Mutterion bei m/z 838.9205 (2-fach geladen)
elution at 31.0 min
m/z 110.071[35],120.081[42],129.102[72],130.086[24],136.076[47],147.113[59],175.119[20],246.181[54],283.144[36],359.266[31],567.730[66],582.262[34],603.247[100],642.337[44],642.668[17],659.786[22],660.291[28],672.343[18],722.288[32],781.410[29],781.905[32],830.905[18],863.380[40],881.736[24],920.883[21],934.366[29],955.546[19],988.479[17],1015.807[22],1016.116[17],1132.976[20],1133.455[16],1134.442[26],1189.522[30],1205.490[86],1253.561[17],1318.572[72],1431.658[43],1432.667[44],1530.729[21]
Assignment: DFMGRDPDAEALLVK
Reliability: near certain, 99%
Not ruled out: -
Modified residues: none
Elemental formula: C73H117N19O24S
Monoisotopic mass: 1675.8240 Da
Precursor mass error: +1.5 ppm
Explained intensity: 65%
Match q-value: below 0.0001
From protein: oligopeptidase A (Amuc_2167, B2UPU6)
Taxon: Akkermansia muciniphila
Precursor neutral mass: 1675.826 Da
Residues the ladder does not order: F2-D6, P7-D8, A9-E10
Fragment annotation:
- 120.081: imm F
- 129.102: y1-H2O
- 130.086: y1-NH3
- 147.113: y1
- 246.181: y2
- 359.266: y3
- 567.730: b10 2+
- 603.247: b11 2+
- 659.786: b12 2+
- 660.291: b12 2+ isotope
- 722.288: b6
- 781.410: y14 2+
- 781.905: y14 2+ isotope
- 934.366: b8
- 955.546: y9
- 1134.442: b10
- 1205.490: b11
- 1318.572: b12
- 1431.658: b13
- 1432.667: b13 isotope
- 1530.729: b14

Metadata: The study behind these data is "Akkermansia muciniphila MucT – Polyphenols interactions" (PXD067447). Source organism: Akkermansia muciniphila ATCC BAA-835. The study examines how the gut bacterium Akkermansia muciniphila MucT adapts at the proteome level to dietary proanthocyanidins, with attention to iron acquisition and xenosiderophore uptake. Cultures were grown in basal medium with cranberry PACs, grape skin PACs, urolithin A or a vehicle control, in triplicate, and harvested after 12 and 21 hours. Enzyme: trypsin. The instrument was Orbitrap Exploris 480, and the fragmentation method was HCD.